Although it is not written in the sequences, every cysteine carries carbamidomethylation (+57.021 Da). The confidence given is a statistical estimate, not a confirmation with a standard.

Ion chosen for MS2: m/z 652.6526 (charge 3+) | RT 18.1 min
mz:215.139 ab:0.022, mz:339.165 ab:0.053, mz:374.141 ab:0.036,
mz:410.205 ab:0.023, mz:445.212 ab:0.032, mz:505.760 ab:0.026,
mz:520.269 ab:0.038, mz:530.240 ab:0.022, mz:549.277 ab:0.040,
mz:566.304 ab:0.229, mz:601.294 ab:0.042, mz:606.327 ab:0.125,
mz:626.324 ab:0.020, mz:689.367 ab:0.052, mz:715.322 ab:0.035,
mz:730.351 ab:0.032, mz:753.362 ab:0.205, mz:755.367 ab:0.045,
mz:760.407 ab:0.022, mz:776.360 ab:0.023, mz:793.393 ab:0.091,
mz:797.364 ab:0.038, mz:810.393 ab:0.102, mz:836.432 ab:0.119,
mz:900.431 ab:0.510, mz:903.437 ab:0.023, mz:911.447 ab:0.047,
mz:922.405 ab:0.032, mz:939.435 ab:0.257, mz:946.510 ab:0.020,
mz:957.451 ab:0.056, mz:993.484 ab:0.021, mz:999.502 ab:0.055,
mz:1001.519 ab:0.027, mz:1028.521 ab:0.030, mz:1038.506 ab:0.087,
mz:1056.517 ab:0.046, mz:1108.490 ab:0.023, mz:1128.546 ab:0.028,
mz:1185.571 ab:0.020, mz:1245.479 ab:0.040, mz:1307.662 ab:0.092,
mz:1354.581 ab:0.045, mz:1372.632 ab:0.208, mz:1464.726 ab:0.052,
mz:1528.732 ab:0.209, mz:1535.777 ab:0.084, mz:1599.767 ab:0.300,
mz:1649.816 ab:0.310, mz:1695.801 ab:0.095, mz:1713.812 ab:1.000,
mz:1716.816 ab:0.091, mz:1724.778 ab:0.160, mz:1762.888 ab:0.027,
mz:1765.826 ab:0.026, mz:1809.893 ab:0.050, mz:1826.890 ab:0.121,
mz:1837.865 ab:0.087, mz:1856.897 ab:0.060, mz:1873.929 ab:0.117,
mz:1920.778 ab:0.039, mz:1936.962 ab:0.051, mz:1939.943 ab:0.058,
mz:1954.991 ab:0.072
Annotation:
mz,ion
215.139,a2
339.165,b3-H2O
374.141,internal PM(ox)E
410.205,b4-H2O
530.240,internal RPM(ox)E
566.304,b5-H2O
606.327,y5
689.367,y6-CH4SO
753.362,y6
810.393,b7-H2O
836.432,y7-CH4SO
900.431,y7
939.435,b8-H2O
957.451,b8
999.502,y8
1028.521,a9
1038.506,b9-H2O
1056.517,b9
1128.546,y9
1185.571,b10-H2O
1372.632,y11
1464.726,y12-CH4SO
1528.732,y12
1535.777,y13-CH4SO
1599.767,y13
1649.816,y14-CH4SO
1695.801,y14-H2O
1713.812,y14
1762.888,y15-CH4SO
1826.890,y15
Proposed sequence: ELNARPM(ox)EVFM(ox)CSVLK
Estimated probability: 99%
Alternative assignments: n/a
Modified residues: oxidation on M7 and oxidation on M11 | Calculated mass: 1954.9315 Da | Backbone bonds with an ion: 10 of 15 | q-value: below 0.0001 | Protein: Small COPII coat GTPase SAR1A (Sar1a, P36536) | Location: 167-182 | Measured neutral mass: 1954.936 Da

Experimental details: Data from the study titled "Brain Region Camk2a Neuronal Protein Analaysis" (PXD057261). Organism of origin: Mus musculus. Experimental condition: extract: BONCAT-labelled protein enrichment (DBCO beads). Proteins were cut into peptides with trypsin. Spectra were acquired on timsTOF Pro.